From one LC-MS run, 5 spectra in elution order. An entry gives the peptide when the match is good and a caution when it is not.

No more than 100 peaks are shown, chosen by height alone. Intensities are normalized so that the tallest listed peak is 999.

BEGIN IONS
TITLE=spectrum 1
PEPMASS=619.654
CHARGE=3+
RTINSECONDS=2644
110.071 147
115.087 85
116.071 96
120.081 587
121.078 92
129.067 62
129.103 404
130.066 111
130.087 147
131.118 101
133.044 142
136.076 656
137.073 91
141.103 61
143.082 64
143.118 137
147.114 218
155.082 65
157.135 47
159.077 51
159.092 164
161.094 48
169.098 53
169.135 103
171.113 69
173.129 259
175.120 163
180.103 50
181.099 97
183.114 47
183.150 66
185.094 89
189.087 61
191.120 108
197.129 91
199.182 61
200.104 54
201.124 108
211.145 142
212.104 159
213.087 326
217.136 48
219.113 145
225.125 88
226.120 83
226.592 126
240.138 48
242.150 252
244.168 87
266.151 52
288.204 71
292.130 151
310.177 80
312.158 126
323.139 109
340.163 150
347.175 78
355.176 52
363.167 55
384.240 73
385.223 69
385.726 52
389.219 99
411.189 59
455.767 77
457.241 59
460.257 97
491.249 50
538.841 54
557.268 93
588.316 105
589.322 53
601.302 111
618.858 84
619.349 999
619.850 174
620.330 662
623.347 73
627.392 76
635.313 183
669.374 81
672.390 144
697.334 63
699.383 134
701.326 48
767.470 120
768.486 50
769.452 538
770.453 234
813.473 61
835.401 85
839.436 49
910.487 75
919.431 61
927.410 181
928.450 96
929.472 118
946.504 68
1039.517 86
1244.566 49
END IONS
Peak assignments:
120.081 → Imm-F
129.103 → y1-H2O
130.087 → y1-NH3
133.044 → Imm-C(cam)
147.114 → y1
225.125 → b2-NH3
242.150 → b2
347.175 → internal QFA
385.223 → y7++
385.726 → y7++ isotope
389.219 → b3
411.189 → internal PPTD
460.257 → b4
588.316 → b5
589.322 → b5 isotope
635.313 → y11++
672.390 → y6
769.452 → y7
770.453 → y7 isotope
928.450 → b8
929.472 → y8
1039.517 → y9-H2O
Peptide candidates:
1) IQFAQPN[Deamidated]QC[Carbamidomethyl]PPTDLVK: 55%
2) IQFAQPNQC[Carbamidomethyl]PPTDLVK picked at isotope +1: 25%
3) IQFAQPNQ[Deamidated]C[Carbamidomethyl]PPTDLVK: 10%
Protein match: FAD/NAD(P)-binding oxidoreductase family protein (F11F8_15, Q9SF45)

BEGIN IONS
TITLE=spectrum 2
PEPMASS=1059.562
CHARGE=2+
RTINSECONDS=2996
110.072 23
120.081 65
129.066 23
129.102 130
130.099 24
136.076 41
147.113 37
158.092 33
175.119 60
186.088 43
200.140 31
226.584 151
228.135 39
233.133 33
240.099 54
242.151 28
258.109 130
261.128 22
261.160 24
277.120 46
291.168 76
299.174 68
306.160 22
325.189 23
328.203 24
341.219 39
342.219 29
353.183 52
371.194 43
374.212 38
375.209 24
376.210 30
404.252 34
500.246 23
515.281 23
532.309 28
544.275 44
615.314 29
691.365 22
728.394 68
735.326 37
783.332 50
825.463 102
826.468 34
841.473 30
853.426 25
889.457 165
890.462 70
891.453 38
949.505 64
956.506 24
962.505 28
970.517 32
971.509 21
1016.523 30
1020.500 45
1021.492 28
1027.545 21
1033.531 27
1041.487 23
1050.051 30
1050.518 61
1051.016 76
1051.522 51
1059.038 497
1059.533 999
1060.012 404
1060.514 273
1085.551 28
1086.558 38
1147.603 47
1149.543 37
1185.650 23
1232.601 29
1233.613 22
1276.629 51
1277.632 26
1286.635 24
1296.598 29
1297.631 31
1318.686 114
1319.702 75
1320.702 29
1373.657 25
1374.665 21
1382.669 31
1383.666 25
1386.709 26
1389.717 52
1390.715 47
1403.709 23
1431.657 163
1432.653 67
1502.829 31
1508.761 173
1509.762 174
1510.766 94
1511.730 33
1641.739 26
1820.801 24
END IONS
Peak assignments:
129.102 → y1-H2O
147.113 → y1
200.140 → b2
291.168 → y3
328.203 → b4
404.252 → y4
515.281 → y5-NH3
532.309 → y5
544.275 → b6
615.314 → b7
728.394 → b8
841.473 → b9
962.505 → y9
970.517 → b10
1016.523 → y10-NH3
1050.051 → prec-H2O++
1147.603 → y11
1276.629 → y12
1277.632 → y12 isotope
1389.717 → y13
1390.715 → y13 isotope
1502.829 → y14
Peptide candidates:
1) KAGATDAILENAETSLQLGSK picked at isotope +1: 99%
Molecular formula: C89H153N25O34
Monoisotopic mass: 2116.1012 Da
Residues whose order the peaks leave open: K1-A2, G3-A4, T5-D6, N11-A12, E13-L16, G19-S20

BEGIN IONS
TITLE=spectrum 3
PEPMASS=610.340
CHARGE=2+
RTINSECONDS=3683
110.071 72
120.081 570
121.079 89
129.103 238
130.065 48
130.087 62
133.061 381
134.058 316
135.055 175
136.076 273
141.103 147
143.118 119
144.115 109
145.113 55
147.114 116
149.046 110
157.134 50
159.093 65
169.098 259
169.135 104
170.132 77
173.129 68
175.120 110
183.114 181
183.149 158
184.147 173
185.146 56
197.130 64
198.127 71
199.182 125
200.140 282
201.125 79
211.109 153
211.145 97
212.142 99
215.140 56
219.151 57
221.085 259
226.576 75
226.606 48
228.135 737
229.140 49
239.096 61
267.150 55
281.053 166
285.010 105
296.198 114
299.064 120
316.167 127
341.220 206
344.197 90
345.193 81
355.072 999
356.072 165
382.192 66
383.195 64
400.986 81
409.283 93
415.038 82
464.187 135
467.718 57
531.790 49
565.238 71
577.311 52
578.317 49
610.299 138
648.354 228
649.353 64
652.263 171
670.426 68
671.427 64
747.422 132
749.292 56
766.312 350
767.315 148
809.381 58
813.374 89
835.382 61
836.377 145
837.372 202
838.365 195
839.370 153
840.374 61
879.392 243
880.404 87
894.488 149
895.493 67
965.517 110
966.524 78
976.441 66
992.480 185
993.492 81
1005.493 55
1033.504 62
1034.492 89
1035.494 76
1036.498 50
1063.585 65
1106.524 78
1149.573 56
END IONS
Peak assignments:
120.081 → Imm-F
129.103 → a2
175.120 → y1
316.167 → y3-NH3
531.790 → y10++
577.311 → y5
578.317 → y5 isotope
648.354 → y6
649.353 → y6 isotope
747.422 → y7
894.488 → y8
895.493 → y8 isotope
965.517 → y9
966.524 → y9 isotope
Peptide candidates:
1) GVPAFVAMLGTR picked at isotope +1: 90%
Molecular formula: C55H91N15O14S
Monoisotopic mass: 1217.6591 Da
Residues whose order the peaks leave open: G1-V2, M8-T11

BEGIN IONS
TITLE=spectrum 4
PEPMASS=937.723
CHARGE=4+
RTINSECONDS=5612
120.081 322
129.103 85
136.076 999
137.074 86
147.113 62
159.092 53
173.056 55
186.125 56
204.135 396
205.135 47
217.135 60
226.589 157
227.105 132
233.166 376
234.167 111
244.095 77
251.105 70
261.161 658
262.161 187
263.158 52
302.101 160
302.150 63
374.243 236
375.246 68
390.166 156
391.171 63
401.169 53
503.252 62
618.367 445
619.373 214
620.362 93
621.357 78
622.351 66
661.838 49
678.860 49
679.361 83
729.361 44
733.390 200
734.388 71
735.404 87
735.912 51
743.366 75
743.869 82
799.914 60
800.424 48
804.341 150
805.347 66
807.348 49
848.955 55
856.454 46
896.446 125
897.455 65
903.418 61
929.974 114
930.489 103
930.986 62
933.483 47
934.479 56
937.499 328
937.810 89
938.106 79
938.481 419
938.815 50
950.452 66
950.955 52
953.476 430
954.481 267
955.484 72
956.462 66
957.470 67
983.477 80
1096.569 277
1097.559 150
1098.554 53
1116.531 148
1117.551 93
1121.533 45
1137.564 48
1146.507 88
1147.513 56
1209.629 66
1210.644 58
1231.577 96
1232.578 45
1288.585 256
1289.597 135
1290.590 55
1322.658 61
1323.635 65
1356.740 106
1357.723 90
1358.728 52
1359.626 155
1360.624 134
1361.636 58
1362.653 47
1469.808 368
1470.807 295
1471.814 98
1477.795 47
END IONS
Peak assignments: none
Peptide candidates: no reliable match

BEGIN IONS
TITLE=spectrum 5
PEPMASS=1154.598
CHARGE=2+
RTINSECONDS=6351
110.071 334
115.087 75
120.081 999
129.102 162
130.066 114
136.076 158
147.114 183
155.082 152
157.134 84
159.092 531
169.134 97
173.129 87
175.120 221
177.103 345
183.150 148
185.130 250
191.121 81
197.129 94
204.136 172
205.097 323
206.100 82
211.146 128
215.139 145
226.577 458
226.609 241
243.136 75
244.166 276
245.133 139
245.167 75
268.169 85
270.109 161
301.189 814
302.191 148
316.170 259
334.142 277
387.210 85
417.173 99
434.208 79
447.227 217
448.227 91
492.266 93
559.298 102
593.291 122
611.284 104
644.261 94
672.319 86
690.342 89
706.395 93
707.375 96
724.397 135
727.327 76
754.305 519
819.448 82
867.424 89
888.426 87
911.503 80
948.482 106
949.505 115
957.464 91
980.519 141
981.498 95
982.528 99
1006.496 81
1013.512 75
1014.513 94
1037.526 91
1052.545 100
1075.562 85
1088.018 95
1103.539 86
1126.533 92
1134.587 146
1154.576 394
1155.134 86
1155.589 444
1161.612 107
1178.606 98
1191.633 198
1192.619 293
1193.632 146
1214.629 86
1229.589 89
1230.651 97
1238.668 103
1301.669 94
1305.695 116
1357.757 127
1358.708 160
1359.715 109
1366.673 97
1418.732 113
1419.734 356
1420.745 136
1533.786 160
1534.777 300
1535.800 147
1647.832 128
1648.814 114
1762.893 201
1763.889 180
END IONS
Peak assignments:
120.081 → Imm-F
159.092 → Imm-W
175.120 → y1
177.103 → a2
205.097 → b2
206.100 → b2 isotope
334.142 → b3
447.227 → b4
448.227 → b4 isotope
492.266 → y4
706.395 → y6
1134.587 → y9
1191.633 → y10
1418.732 → y13
1419.734 → y13 isotope
1420.745 → y13 2nd isotope
1533.786 → y14
1534.777 → y14 isotope
Peptide candidates:
1) GFELVDLDGGIGWELLTSMVR picked at isotope +1: 90%
Molecular formula: C104H163N25O32S
Monoisotopic mass: 2306.1617 Da
Residues whose order the peaks leave open: G1-F2, V5-L7, G9-I11, W13-L15, L16-T17, S18-V20

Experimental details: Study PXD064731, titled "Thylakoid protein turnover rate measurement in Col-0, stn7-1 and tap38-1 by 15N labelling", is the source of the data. This one is from Arabidopsis thaliana. Sample conditions: strain: Col-0; genotype: wild type; treatment: 15N metabolic labelling. Proteolysis was carried out with trypsin. Acquired on Orbitrap Exploris 240 with HCD.